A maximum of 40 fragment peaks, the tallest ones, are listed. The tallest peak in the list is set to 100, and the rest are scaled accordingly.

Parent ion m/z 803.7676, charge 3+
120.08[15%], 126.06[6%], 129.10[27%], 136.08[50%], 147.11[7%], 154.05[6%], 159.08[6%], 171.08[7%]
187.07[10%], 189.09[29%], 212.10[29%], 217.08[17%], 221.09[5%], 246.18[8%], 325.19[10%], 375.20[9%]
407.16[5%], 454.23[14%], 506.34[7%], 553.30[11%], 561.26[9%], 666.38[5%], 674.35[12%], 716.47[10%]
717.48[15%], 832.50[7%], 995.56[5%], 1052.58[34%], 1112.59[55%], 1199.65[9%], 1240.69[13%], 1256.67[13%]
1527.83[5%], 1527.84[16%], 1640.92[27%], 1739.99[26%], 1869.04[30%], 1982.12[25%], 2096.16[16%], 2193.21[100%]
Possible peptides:
1) SEPNLEVISSLKPDLIIADAER	very strong, 99%
Modifications: none
Elemental formula: C105H177N27O37
Calculated mass: 2408.2799 Da
Matched intensity: 66%
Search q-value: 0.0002
Protein match: Fe(3+)-citrate-binding protein YfmC (yfmC, O34348)
Location: 108-129
Protein's organism: Bacillus subtilis
Observed mass: 2408.281 Da
Stretches of unproven order: S1-E2, S9-L11, P13-I16, A18-D19, A20-R22
Identified fragments:
- int. AD-CO, 159.08
- int. AD, 187.07
- a2, 189.09
- int. PN, 212.10
- b2, 217.08
- int. PNL, 325.19
- y3, 375.20
- int. EPNL, 454.23
- int. PNLEV, 553.30
- y5, 561.26
- int. PNLEVI, 666.38
- y6, 674.35
- y10, 1112.59
- y11, 1240.69
- y14, 1527.84
- y15, 1640.92
- y16, 1739.99
- y17, 1869.04
- y18, 1982.12
- y19, 2096.16
- y20, 2193.21

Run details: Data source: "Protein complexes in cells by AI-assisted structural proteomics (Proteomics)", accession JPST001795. The sample analysed here came from Bacillus subtilis subsp. subtilis str. 168. In-cell crosslinking mass spectrometry (DSSO crosslinker) and co-fractionation mass spectrometry were combined to identify protein–protein interactions in Bacillus subtilis 168. The interactions were then modelled with AlphaFold-Multimer. A whole-cell label-free proteome of untreated cells was used to estimate protein abundance. Recorded for this sample: strain: 168. Proteolysis: trypsin. Mass spectrometer used: Q Exactive.